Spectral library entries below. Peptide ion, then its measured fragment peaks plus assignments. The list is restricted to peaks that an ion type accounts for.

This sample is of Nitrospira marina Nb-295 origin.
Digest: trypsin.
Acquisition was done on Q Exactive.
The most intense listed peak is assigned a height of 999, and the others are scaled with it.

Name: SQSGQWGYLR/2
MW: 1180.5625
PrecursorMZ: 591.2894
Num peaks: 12
159.0921 61 Imm-W
175.1195 301 y1
198.0873 54 b2-H2O
199.0717 58 b2-NH3
216.0987 415 b2
288.2030 151 y2
508.2886 380 y4
694.3699 345 y5
822.4243 47 y6
879.4506 256 y7
948.4751 50 y8-H2O
966.4810 999 y8
Conf.: very high